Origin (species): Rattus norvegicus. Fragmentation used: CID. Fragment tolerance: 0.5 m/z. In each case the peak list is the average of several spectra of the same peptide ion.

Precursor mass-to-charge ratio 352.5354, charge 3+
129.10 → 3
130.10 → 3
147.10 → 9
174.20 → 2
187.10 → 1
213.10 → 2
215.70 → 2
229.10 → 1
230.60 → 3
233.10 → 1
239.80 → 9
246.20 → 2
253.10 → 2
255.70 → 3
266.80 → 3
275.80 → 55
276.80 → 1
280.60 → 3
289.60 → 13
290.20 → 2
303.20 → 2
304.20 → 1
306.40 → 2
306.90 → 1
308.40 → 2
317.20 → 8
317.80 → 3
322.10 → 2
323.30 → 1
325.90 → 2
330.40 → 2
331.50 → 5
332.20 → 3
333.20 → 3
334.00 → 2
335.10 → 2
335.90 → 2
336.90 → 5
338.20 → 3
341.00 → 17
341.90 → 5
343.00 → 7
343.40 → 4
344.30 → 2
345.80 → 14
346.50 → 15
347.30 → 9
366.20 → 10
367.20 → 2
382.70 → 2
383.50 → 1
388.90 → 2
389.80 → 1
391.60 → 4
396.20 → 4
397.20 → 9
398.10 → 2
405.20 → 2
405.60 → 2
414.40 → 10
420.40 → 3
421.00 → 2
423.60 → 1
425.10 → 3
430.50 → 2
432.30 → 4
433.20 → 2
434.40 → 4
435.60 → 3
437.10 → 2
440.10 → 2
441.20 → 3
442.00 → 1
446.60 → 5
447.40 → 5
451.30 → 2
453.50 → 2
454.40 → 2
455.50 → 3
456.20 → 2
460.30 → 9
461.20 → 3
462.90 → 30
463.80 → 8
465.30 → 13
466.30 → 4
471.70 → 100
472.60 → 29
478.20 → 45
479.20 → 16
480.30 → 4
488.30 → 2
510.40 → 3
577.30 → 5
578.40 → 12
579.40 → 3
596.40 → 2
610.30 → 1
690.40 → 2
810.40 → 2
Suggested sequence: LDHIVMTVK (confidence 99%)
Formula: C47H82N12O13S; Bond coverage: 7 of 8
Labelled peaks: y1 147.10 | y2 246.20 | y4 478.20 | y4²⁺ 239.80 | y5 577.30 | y6²⁺ 345.80 | y7²⁺ 414.40 | y8²⁺ 471.70 | b3 366.20 | b5 578.40 | y4-H2O 460.30 | y8-H2O²⁺ 462.90 | a3 338.20 | b5²⁺ or y5²⁺ 289.60 | b7-H2O²⁺ or b7-NH3²⁺ 397.20 | b3+i 367.20 | y4-H2O+i 461.20 | b5+i 579.40